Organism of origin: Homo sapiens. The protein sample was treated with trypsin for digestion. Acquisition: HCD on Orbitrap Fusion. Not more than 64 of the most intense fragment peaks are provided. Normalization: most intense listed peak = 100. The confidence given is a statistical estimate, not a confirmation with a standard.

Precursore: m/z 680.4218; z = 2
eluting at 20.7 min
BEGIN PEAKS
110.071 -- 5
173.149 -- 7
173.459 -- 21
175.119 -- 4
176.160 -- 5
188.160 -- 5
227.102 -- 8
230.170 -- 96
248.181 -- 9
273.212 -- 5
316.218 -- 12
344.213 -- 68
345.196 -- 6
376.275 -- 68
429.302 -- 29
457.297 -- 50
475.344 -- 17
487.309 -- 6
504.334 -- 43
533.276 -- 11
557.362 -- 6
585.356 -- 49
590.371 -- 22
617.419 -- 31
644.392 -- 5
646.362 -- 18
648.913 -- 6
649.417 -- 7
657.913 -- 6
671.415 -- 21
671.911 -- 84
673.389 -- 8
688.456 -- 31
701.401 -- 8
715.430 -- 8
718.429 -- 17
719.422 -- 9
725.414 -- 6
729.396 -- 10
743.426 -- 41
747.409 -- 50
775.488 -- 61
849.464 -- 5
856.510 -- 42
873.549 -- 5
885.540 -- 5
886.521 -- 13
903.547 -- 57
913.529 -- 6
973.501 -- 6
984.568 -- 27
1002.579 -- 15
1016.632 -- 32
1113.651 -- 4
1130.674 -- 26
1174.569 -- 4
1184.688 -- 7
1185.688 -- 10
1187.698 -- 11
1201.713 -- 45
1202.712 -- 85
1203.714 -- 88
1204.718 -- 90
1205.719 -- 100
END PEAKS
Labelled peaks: 376.28 [y1 +K(tmt)], 504.33 [y2 +Q], 617.42 [y3 +L], 688.46 [y4 +A], 775.49 [y5 +S], 903.55 [y6 +Q], 1016.63 [y7 +I], 344.21 [b1 +(tmt)-N], 457.30 [b2 +I], 585.36 [b3 +Q], 743.43 [b5 +SA], 856.51 [b6 +L], 984.57 [b7 +Q], 487.31 [y2-NH3], 885.54 [y6-H2O], 886.52 [y6-NH3], 725.41 [b5-H2O], 316.22 [a1], 429.30 [a2], 557.36 [a3], 715.43 [a5], 671.42 [precursor-H2O^2+], 671.91 [precursor-NH3^2+], 230.17 [cleaved tag]
Interpretation: (tmt)-NIQSALQK(tmt)
Assignment confidence: very high
Modifications: a TMT 6/10/11-plex tag on the N-terminus and a TMT 6/10/11-plex tag on K8; Formula: C54[13C]8H108N14[15N]2O17; Theoretical neutral mass: 1358.8287 Da; Backbone bonds with an ion: 7 of 7; Measured neutral mass: 1358.829 Da